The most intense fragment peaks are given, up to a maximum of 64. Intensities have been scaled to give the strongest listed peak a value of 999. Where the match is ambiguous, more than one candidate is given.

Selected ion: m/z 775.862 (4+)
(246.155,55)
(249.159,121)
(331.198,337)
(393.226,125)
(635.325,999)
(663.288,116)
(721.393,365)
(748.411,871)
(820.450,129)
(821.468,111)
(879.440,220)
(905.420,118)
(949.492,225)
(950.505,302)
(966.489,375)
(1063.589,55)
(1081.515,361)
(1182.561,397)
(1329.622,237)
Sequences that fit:
1. KDGSTSSLEGNGGASFYLFTDSMINQFAR	90%
Elemental formula: C134H202N36O47S | Species: Pseudomonas putida | Precursor neutral mass: 3099.419 Da | Order taken from the database: K1-S7, L8-E9, G10-L18, N25-Q26, A28-R29
Ion assignments:
  246.155 y_2
  393.226 y_3
  635.325 y_5
  663.288 b_7
  748.411 y_6
  879.440 y_7
  905.420 b_9
  966.489 y_8
  1081.515 y_9
  1182.561 y_10
  1329.622 y_11

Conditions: The sample derives from Pseudomonas putida KT2440. Experimental condition: strain: PaW85 (KT2440 isogenic); material: whole cells; genotype: truA deletion; medium: M9 glucose + casamino acids; time: mid-log phase. Digestion enzyme: trypsin. MS instrument: LTQ Orbitrap XL.